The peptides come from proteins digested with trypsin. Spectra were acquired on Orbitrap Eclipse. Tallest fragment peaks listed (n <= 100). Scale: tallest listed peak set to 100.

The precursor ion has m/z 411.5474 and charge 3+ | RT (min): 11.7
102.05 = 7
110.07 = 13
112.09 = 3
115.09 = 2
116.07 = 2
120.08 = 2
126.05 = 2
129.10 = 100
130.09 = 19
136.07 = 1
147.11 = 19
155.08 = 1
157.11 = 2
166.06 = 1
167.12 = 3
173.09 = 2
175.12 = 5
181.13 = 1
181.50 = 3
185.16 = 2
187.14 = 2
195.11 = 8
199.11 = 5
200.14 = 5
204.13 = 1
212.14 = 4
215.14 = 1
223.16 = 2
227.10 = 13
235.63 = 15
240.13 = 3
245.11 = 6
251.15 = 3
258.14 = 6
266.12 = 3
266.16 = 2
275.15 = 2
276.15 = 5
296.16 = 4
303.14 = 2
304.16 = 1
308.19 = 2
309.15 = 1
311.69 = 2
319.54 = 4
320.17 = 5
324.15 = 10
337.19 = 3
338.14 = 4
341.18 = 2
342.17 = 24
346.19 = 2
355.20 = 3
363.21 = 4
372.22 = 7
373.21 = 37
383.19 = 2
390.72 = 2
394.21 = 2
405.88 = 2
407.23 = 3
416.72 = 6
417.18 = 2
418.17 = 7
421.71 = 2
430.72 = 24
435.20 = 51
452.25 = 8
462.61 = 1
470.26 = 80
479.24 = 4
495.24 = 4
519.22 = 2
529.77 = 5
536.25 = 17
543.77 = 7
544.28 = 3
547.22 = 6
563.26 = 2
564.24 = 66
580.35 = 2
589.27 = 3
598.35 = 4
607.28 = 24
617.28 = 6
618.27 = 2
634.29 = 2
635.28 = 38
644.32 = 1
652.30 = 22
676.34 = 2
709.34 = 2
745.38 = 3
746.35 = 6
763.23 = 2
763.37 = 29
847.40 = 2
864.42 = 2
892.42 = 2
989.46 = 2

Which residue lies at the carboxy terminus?
Lysine, symbol K.

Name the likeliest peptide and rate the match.
#1 RYDEAKPPEK	99%

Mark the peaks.
y1-H2O at 129.10 | y4 at 470.26 | b4 at 564.24 | b3 at 435.20 | b5 at 635.28 | y3 at 373.21 | b6 at 763.37 | b7(2+) at 430.72 | a5 at 607.28 | y1 at 147.11 | y1-NH3 at 130.09 | a4 at 536.25 | y4(2+) at 235.63 | internal PE at 227.10 | internal PPE at 324.15 | y4-H2O at 452.25 | internal PP at 195.11 | b9(2+) at 543.77 | b3-NH3 at 418.17 | immonium E at 102.05 | y2-H2O at 258.14 | b6-NH3 at 746.35 | b4-NH3 at 547.22 | y2 at 276.15 | b2 at 320.17 | internal PE-CO at 199.11 | internal AK at 200.14 | b8(2+) at 479.24 | y5 at 598.35 | internal PP-CO at 167.12 | y3-H2O at 355.20 | immonium R-NH3 at 112.09 | b7-H2O(2+) at 421.71 | y5-H2O at 580.35 | b2-NH3 at 303.14 | y7-H2O(2+) at 390.72 | immonium Y at 136.07

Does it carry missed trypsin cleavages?
1 (after R1).

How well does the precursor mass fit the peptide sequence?
Against the calculated m/z of 411.5472, the error is +0.5 ppm.

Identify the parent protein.
CAAX prenyl protease (TGME49_221170, A0A125YGE3), residues 40 to 49.